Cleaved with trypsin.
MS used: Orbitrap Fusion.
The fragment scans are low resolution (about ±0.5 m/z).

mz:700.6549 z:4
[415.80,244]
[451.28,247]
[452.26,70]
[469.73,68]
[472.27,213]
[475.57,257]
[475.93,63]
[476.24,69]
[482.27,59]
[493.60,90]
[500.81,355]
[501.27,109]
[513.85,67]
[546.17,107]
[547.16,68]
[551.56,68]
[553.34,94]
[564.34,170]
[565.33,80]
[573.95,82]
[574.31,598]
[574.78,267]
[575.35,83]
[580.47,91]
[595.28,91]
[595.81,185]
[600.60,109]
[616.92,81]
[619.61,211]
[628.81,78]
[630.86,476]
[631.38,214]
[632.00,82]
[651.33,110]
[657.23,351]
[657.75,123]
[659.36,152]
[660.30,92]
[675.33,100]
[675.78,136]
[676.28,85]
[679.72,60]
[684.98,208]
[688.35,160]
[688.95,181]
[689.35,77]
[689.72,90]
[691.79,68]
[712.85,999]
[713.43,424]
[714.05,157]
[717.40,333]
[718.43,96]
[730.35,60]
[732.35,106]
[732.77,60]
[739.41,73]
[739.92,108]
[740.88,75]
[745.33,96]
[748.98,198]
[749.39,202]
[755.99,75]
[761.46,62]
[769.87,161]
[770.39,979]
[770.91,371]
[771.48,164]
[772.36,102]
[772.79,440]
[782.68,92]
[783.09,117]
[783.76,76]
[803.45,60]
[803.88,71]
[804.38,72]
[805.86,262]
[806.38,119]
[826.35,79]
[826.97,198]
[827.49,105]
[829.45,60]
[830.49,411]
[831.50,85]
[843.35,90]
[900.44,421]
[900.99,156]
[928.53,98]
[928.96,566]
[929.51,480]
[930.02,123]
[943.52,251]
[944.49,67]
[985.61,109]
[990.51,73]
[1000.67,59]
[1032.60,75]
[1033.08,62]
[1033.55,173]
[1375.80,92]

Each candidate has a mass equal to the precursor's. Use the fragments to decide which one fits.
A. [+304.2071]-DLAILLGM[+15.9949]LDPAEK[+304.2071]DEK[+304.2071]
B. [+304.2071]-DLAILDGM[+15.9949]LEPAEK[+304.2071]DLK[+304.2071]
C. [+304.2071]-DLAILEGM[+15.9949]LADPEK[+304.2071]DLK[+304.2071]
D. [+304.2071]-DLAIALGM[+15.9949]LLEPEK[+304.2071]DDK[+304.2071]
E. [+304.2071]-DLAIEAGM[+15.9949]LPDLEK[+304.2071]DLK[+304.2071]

Option: A; peptide: [+304.2071]-DLAILLGM[+15.9949]LDPAEK[+304.2071]DEK[+304.2071]. Per candidate, the matched b and y ions number 23 for A, 12 for B, 11 for C, 5 for D and 9 for E.

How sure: very strong, 99%
Explained peaks: 451.28 = y1; 452.26 = y1 13C; 500.81 = b7 2+; 564.34 = y4 2+; 574.31 = b8 2+; 580.47 = y2; 628.81 = y5 2+; 630.86 = b9 2+; 688.35 = b10 2+; 712.85 = y7 2+; 717.40 = b4; 718.43 = b4 13C; 761.46 = y8-H2O 2+; 770.39 = y8 2+; 772.79 = b12 2+; 826.97 = y9 2+; 830.49 = b5; 831.50 = b5 13C; 900.44 = y10 2+; 928.96 = y11 2+; 943.52 = b6; 944.49 = b6 13C; 985.61 = y12 2+; 1000.67 = b7; 1033.08 = y13-H2O 2+; 1375.80 = b10